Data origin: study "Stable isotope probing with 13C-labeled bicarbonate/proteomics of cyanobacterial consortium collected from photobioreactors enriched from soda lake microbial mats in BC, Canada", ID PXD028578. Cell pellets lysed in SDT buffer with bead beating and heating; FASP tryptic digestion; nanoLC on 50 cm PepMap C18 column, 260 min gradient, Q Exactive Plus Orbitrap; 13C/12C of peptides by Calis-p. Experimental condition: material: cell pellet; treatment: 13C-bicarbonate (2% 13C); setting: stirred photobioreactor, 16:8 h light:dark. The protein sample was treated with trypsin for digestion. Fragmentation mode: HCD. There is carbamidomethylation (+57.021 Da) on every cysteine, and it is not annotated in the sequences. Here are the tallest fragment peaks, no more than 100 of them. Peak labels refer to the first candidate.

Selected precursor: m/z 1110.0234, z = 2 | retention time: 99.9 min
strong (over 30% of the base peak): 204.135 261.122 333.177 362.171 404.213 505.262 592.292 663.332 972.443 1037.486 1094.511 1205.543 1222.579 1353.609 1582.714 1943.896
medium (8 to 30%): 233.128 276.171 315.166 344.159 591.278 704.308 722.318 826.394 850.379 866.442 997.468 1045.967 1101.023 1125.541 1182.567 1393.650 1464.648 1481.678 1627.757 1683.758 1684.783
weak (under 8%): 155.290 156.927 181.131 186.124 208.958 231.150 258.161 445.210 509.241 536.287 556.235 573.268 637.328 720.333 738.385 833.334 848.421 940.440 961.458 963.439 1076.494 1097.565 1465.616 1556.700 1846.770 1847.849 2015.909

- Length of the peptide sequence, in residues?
  20 residues.

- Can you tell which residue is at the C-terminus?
  Lysine (K).

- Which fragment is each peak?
  204.135 = y2 +GK, 333.177 = y3 +E, 404.213 = y4 +A, 505.262 = y5 +T, 592.292 = y6 +S, 663.332 = y7 +A, 826.394 = y8 +Y, 940.440 = y9 +N, 1037.486 = y10 +P, 1094.511 = y11 +G, 1222.579 = y12 +Q, 1353.609 = y13 +M, 1481.678 = y14 +Q, 1582.714 = y15 +T, 1683.758 = y16 +T, 1943.896 = y18 +PY, 972.443 = y18^2, 1045.967 = y19^2 +F, 276.171 = b2 +KF, 536.287 = b4 +PY, 637.328 = b5 +T, 738.385 = b6 +T, 866.442 = b7 +Q, 997.468 = b8 +M, 1125.541 = b9 +Q, 1182.567 = b10 +G, 1393.650 = b12 +PN, 1556.700 = b13 +Y, 1627.757 = b14 +A, 2015.909 = b18, 186.124 = y2-H2O, 315.166 = y3-H2O, 1076.494 = y11-H2O, 1205.543 = y12-NH3, 1464.648 = y14-NH3, 963.439 = y18-H2O^2, 258.161 = b2-H2O, 848.421 = b7-H2O, 1101.023 = precursor-H2O^2, 233.128 = int PY-CO, 261.122 = int PY, 344.159 = int PYT-H2O, 362.171 = int PYT, 509.241 = int FPYT, 591.278 = int PYTTQ, 722.318 = int PYTTQM

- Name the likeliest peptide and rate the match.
  KFPYTTQMQGPNYASTAEGK - 99%

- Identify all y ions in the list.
  y2, y3, y4, y5, y6, y7, y8, y9, y10, y11, y12, y13, y14, y15, y16, y18 and y19.

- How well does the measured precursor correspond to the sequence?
  Calculated m/z 1110.0255 implies an error of -1.9 ppm.

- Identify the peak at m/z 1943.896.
  At m/z 1943.896 the ion is y18, which denotes the last 18 residues (PYTTQMQGPNYASTAEGK), charge 1+.

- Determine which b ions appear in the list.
  b2, b4, b5, b6, b7, b8, b9, b10, b12, b13, b14 and b18.